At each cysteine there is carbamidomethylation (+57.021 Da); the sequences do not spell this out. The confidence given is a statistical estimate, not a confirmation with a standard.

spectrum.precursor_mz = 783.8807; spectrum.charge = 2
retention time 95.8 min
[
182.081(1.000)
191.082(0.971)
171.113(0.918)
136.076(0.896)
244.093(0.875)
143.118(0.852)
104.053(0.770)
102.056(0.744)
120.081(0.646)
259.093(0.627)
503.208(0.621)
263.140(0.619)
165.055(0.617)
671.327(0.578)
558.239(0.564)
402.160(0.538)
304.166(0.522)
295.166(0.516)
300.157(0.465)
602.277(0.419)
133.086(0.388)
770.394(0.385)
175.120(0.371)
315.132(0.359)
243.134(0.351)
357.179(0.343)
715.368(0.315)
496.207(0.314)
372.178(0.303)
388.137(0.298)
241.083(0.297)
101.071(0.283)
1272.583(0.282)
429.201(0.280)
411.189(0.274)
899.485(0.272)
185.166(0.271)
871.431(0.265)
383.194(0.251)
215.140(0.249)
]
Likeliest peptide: GLEEEIVTSANEIY [99%]
Formula: C68H107N15O27; Theoretical neutral mass: 1565.7461 Da; Explained intensity: 50%; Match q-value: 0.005; Peptide ends: one end was not made by the enzyme
What each peak is: immonium E = 102.056 | immonium Y = 136.076 | a2 = 143.118 | b2 = 171.113 | y1 = 182.081 | y2 = 295.166 | b3 = 300.157 | int(ANE) = 315.132 | int(NEI) = 357.179 | int(LEE) = 372.178 | int(EEE) = 388.137 | int(SANE) = 402.160 | b4-H2O = 411.189 | b4 = 429.201 | b5 = 558.239 | b6 = 671.327 | b7 = 770.394 | b8 = 871.431 | b12 = 1272.583

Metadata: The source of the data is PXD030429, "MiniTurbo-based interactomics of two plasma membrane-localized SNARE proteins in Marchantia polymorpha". organism=Marchantia polymorpha. Streptavidin or Myc-Trap pulldown, on-bead trypsin digestion, stage-tip desalting; nanoLC C18 (EASY-nLC) coupled to Q Exactive (Plus), DDA Top10/Top15 HCD. The digestion used trypsin. How were the spectra acquired? On Q Exactive, using HCD.